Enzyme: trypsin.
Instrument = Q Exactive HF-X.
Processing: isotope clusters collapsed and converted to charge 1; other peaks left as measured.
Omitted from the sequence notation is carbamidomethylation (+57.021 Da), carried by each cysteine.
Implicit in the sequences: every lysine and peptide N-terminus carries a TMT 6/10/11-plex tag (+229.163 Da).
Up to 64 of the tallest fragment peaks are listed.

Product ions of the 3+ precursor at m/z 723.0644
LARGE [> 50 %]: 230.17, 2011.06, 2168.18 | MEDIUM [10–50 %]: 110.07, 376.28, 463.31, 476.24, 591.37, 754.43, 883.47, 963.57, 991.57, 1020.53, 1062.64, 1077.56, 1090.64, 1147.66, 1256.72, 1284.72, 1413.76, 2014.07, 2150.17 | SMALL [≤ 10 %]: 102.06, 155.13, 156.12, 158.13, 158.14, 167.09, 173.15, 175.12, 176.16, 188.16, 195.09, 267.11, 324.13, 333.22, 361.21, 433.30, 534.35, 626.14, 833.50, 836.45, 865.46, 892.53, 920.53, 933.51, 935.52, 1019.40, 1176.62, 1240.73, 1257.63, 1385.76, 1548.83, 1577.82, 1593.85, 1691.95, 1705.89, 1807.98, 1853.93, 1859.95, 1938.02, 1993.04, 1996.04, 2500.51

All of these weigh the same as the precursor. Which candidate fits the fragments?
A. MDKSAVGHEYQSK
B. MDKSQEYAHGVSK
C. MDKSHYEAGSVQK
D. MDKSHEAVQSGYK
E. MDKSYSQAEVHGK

Option A: MDKSAVGHEYQSK.

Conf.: confident
Matched peaks: 230.17 = cleaved tag | 1256.72 = a8 | 1284.72 = b8 | 991.57 = b5 | 1147.66 = b7 | 1413.76 = b9 | 754.43 = y4 | 463.31 = y2 | 1090.64 = b6 | 883.47 = y5 | 591.37 = y3 | 476.24 = b2 | 963.57 = a5 | 1077.56 = y7 | 110.07 = Imm-H | 376.28 = y1 | 1062.64 = a6 | 1020.53 = y6 | 1691.95 = y11 | 1385.76 = a9 | 920.53 = b4 | 195.09 = internal-GH | 361.21 = b1 | 833.50 = b3 | 1176.62 = y8 | 102.06 = Imm-E | 267.11 = internal-HE | 324.13 = internal-GHE | 333.22 = a1 | 892.53 = a4 | 167.09 = internal-GH-CO | 865.46 = y5-H2O